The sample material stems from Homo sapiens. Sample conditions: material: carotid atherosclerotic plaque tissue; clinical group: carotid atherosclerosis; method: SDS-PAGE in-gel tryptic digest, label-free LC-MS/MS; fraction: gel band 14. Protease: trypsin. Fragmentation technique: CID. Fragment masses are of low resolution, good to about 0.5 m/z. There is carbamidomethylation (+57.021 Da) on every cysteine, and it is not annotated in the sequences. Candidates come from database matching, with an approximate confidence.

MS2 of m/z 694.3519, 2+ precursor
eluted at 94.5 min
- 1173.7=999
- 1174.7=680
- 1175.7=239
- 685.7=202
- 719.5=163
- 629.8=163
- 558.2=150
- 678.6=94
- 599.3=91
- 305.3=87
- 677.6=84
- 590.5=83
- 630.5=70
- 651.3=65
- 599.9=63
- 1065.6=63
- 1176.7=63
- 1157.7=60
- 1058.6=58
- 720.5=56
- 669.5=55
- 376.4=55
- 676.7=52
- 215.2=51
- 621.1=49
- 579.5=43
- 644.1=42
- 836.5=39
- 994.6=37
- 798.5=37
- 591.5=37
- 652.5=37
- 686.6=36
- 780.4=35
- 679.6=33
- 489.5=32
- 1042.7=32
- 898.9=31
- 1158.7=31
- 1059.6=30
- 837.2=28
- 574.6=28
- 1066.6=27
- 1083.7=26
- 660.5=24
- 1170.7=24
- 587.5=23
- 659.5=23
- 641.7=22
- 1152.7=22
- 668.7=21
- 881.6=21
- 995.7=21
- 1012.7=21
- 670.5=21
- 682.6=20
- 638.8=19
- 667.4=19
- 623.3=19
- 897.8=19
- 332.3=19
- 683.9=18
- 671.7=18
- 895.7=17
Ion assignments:
| m/z | ion |
|---|---|
| 305.3 | y3 |
| 376.4 | y4 |
| 489.5 | y5 |
| 590.5 | y6 |
| 719.5 | y7 |
| 1058.6 | y10 |
| 1173.7 | y11 |
| 587.5 | y11(2+) |
| 644.1 | y12(2+) |
| 215.2 | b2 |
| 558.2 | b5 |
| 669.5 | b6 |
| 798.5 | b7 |
| 1012.7 | b9 |
| 1083.7 | b10 |
| 1170.7 | b11 |
| 651.3 | b6-H2O |
| 780.4 | b7-H2O |
| 881.6 | b8-H2O |
| 994.6 | b9-H2O |
| 1065.6 | b10-H2O |
| 1152.7 | b11-H2O |
| 685.7 | parent-H2O(2+) |
| 591.5 | y6 isotope |
| 670.5 | b6 isotope |
| 720.5 | y7 isotope |
| 995.7 | b9-H2O isotope |
| 1059.6 | y10 isotope |
| 1066.6 | b10-H2O isotope |
| 1174.7 | y11 isotope |
Likeliest peptide: TIDDLE(-h2o)ETLASAK
Conf.: 75%
Runners-up: TIDD(-h2o)LEETLASAK - 10%; other - 15%
Localization is not certain.